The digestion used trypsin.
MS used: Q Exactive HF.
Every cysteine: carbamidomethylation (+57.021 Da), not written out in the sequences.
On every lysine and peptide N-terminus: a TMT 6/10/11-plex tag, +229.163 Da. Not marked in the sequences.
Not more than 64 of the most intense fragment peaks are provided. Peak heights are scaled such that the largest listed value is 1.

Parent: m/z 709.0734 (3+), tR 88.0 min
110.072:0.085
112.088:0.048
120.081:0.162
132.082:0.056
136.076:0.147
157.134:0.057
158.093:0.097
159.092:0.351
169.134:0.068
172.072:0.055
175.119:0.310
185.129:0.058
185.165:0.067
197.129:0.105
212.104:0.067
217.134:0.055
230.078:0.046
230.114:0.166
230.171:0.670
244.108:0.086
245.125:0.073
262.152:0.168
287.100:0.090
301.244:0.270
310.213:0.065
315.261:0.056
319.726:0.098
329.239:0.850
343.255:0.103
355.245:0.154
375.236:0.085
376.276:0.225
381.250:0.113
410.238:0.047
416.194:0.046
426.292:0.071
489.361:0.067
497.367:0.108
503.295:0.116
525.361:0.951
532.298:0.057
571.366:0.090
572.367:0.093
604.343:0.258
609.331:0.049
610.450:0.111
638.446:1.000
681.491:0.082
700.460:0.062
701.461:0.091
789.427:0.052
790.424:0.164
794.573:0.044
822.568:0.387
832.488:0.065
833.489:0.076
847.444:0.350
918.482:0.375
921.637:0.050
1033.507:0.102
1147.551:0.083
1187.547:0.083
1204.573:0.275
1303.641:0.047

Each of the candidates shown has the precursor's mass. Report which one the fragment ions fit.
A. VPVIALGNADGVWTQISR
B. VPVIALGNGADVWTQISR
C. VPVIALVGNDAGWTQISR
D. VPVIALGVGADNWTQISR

Candidate C, VPVIALVGNDAGWTQISR. b and y ions matched to peaks: 12 for A, 12 for B, 18 for C and 13 for D.

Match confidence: very high, 99%
Annotation:
- 175.119: y1
- 262.152: y2
- 375.236: y3
- 503.295: y4
- 604.343: y5
- 790.424: y6
- 847.444: y7
- 918.482: y8
- 1033.507: y9
- 1147.551: y10
- 1204.573: y11
- 1303.641: y12
- 329.239: b1
- 426.292: b2
- 525.361: b3
- 638.446: b4
- 822.568: b6
- 921.637: b7
- 158.093: y1-NH3
- 245.125: y2-NH3
- 1187.547: y11-NH3
- 301.244: a1
- 497.367: a3
- 610.450: a4
- 794.573: a6
- 157.134: int(IA-CO)
- 169.134: int(PV-CO)
- 172.072: int(GN)
- 185.129: int(IA)
- 197.129: int(PV)
- 212.104: int(TQ-H2O)
- 230.078: int(ND)
- 230.114: int(TQ)
- 244.108: int(GW)
- 287.100: int(GND)
- 310.213: int(PVI)
- 381.250: int(PVIA)
- 416.194: int(WTQ)
- 112.088: R-NH3 immonium
- 159.092: W immonium
- 230.171: whole tag